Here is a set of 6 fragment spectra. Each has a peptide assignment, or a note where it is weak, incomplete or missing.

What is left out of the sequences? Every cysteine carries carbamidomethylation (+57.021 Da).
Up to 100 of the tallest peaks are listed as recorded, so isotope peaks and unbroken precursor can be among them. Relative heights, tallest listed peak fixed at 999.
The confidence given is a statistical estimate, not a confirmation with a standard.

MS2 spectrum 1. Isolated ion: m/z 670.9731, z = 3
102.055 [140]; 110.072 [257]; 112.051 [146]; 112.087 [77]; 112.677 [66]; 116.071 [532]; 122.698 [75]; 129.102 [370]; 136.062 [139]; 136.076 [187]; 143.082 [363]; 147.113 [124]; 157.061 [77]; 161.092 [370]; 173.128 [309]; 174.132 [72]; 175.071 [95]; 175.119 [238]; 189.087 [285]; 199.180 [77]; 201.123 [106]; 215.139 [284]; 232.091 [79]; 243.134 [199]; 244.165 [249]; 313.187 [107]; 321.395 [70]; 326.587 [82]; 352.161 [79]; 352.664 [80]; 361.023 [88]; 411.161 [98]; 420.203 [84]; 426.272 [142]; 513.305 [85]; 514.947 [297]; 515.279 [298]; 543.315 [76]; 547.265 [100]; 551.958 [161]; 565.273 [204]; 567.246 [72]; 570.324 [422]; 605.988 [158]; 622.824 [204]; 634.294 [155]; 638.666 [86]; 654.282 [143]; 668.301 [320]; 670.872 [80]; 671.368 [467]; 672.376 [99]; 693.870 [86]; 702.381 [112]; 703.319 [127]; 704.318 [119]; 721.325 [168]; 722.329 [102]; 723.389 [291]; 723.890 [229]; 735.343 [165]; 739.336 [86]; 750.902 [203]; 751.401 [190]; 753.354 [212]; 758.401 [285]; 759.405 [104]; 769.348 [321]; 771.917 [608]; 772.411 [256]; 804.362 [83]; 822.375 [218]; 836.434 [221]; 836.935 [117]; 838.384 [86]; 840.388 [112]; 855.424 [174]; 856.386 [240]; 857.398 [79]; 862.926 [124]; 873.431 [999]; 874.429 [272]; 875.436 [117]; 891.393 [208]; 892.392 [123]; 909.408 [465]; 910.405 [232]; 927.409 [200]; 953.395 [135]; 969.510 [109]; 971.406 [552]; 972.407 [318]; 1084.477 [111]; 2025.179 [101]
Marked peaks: no ion series assigned
Proposed peptide: unknown

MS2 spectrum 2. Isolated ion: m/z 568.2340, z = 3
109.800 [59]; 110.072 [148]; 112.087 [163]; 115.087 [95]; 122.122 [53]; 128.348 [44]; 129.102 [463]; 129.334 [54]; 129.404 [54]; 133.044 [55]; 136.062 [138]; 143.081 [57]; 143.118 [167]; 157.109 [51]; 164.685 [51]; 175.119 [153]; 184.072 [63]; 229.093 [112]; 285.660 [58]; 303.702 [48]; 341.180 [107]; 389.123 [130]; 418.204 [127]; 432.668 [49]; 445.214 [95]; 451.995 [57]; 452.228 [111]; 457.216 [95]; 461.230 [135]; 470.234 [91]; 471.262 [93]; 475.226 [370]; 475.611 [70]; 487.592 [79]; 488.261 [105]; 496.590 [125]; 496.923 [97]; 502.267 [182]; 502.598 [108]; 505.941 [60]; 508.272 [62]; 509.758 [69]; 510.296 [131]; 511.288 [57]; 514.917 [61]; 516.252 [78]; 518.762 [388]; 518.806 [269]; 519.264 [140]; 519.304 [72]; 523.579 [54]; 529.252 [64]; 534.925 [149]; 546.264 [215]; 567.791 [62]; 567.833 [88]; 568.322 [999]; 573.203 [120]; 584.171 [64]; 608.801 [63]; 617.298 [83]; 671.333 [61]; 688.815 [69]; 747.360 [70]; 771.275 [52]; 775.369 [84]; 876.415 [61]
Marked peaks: imm. R-NH3 112.087; imm. C(cam) 133.044; y1-H2O 157.109; y1 175.119; b2 229.093; int. PDK 341.180; b3 389.123; y4-H3PO4 418.204; y5-H3PO4 475.226; y6-H3PO4 546.264; y5 573.203; b5-NH3 584.171; y13-H3PO4++ 608.801; y7-H3PO4 617.298; y14-H3PO4++ 688.815; y9-H3PO4 775.369; y10-H3PO4 876.415
Proposed peptide: NNCPDKTSAAAGSSS[Phospho]R
Confidence in the match: 45%
Other candidates: NNCPDKTSAAAGSS[Phospho]SR (prob. 30%); NNCPDKTSAAAGS[Phospho]SSR (prob. 25%)
Too few site-determining ions to place the modification firmly.

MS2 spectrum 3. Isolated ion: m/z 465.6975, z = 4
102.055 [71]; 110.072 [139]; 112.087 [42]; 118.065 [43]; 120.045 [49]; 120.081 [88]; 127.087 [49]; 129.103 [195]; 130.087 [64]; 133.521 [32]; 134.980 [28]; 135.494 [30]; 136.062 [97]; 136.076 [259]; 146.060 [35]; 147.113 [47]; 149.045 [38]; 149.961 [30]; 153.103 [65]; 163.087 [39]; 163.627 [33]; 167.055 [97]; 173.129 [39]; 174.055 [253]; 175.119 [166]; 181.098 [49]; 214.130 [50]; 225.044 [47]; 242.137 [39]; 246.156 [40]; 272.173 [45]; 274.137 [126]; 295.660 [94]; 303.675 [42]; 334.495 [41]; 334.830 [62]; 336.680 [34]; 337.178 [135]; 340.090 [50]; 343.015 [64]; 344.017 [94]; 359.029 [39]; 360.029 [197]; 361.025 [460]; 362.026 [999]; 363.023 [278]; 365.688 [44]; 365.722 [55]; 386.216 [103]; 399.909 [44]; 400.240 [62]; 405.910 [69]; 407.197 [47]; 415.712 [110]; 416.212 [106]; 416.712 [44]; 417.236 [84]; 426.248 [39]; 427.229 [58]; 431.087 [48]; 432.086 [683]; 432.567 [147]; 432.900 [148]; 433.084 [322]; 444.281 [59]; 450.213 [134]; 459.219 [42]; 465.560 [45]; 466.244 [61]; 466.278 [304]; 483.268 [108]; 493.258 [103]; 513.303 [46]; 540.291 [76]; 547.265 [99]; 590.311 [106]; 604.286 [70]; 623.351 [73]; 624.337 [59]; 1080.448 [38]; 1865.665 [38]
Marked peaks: no ion series assigned
Proposed peptide: unknown

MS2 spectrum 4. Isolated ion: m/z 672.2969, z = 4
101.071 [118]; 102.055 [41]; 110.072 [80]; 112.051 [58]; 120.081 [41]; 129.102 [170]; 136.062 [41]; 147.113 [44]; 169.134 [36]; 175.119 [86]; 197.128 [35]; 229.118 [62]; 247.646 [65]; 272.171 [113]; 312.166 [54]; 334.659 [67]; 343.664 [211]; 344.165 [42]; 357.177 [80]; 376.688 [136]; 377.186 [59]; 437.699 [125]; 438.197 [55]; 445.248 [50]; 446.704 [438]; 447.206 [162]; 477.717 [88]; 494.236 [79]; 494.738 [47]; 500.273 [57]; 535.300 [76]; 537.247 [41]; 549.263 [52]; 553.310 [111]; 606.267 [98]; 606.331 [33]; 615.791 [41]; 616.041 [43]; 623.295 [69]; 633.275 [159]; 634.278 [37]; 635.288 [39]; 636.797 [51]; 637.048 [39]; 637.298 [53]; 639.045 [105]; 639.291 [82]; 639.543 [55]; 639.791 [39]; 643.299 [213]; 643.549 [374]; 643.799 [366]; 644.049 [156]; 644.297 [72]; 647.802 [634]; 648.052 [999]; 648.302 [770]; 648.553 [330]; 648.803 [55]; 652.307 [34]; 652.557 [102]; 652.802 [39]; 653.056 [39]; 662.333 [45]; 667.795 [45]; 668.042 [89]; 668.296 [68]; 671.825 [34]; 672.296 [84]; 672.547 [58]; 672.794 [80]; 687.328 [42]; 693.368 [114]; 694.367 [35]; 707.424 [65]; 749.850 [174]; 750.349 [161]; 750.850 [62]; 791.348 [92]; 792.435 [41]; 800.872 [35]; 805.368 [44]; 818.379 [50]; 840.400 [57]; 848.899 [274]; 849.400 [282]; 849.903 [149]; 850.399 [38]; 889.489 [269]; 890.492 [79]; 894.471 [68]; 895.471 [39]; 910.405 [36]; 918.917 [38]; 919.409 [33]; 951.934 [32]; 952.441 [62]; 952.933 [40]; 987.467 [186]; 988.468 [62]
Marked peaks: a1 102.055; imm. H 110.072; imm. F 120.081; y1 175.119; y3++ 247.646; y4++ 312.166; b5-H2O++ 334.659; b5++ 343.664; b5++ iso1 344.165; y5++ 376.688; y5++ iso1 377.186; b7-H3PO4++ 446.704; b7-H3PO4++ iso1 447.206; y7++ 477.717; parent-H3PO4++++ 647.802; parent-H3PO4++++ iso1 648.052; parent-H3PO4++++ iso2 648.302; parent-H3PO4++++ iso3 648.553; parent-H2O++++ 667.795; parent-NH3++++ 668.042; parent-NH3++++ iso1 668.296; parent++++ 672.296; parent++++ iso1 672.547; parent++++ iso2 672.794; b12-H3PO4++ 687.328; y12++ 749.850; y12++ iso1 750.349; y12++ iso2 750.850; b6-H2O 805.368; y14++ 848.899; y14++ iso1 849.400; y14++ iso2 849.903; y14++ iso3 850.399; b16-H3PO4++ 918.917; b16-H3PO4++ iso1 919.409; y16-H3PO4++ 951.934; y16-H3PO4++ iso1 952.441; y16-H3PO4++ iso2 952.933
Proposed peptide: ERERDHS[Phospho]PTPSVFNSDEERYR
Confidence in the match: 95%
Molecular formula: C108H165N36O43P
Order not fixed by the main ion series: E1-D5, H6-S7, P8-T9, P10-N14, S15-D16, R19-Y20

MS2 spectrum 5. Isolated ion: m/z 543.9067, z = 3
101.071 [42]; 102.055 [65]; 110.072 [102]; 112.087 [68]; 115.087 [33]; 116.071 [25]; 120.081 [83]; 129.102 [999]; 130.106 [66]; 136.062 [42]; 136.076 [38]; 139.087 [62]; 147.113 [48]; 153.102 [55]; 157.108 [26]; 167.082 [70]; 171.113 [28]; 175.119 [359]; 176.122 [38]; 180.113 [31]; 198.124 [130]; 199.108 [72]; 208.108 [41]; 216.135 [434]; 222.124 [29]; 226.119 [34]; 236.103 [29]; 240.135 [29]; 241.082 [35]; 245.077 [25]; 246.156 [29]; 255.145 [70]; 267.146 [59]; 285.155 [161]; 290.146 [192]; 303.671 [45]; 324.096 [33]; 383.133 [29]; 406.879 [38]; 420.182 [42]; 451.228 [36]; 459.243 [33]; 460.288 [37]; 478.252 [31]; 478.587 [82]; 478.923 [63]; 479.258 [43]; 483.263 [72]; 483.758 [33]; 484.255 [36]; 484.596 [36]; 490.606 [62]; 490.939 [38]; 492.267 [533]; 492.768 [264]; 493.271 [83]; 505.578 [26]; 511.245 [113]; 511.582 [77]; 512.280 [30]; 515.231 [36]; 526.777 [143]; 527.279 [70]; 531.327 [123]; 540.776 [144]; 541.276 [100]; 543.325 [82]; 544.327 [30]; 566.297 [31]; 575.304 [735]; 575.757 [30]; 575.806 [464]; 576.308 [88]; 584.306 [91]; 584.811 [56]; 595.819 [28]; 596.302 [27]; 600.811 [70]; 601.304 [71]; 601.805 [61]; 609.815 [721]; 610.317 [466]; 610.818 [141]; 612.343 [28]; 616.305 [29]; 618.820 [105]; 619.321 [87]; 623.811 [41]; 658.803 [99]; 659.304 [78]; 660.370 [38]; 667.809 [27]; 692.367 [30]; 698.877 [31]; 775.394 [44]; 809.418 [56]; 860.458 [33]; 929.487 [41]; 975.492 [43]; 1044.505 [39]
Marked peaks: imm. E 102.055; imm. R-NH3 112.087; y1-H2O 157.108; y1 175.119; y1 iso1 176.122; b2-H2O 198.124; b2-NH3 199.108; b2 216.135; b3-H3PO4 285.155; y2 290.146; b5++ 324.096; b3 383.133; y8-H2O++ 483.263; y8-NH3++ 483.758; y8-NH3++ iso1 484.255; y8++ 492.267; y8++ iso1 492.768; y8++ iso2 493.271; parent-H3PO4+++ 511.245; parent-H3PO4+++ iso1 511.582; y9-H3PO4++ 526.777; y9-H3PO4++ iso1 527.279; y10-H3PO4++ 575.304; y10-H3PO4++ iso1 575.806; y10-H3PO4++ iso2 576.308; y11-H3PO4++ 658.803; y11-H3PO4++ iso1 659.304
Proposed peptide: SKS[Phospho]PS[Phospho]PPRLTEDR
Confidence in the match: 65%
Other candidates: S[Phospho]KSPS[Phospho]PPRLTEDR (prob. 35%)
Too few site-determining ions to place the modification firmly.

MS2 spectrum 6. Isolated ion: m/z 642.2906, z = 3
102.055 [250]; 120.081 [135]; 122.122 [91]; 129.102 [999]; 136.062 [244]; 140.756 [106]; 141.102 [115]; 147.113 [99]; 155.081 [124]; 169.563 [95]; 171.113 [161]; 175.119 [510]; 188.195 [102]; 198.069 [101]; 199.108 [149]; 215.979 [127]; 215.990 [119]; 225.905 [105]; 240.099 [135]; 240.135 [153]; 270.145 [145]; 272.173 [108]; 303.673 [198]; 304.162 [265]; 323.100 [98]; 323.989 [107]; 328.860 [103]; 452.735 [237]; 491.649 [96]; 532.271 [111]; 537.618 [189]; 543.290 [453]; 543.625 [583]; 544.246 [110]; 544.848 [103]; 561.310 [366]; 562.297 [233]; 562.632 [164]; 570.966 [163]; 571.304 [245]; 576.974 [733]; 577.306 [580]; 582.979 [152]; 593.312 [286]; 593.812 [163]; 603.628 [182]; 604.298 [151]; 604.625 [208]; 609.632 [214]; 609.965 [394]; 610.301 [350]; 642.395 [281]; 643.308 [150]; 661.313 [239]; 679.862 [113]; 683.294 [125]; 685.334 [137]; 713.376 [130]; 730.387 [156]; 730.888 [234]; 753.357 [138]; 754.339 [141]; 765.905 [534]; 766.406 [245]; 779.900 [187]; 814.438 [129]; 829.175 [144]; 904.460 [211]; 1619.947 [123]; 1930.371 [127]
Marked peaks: no ion series assigned
Proposed peptide: not identified

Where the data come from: The sample was obtained from Homo sapiens. MS instrument: Q Exactive HF.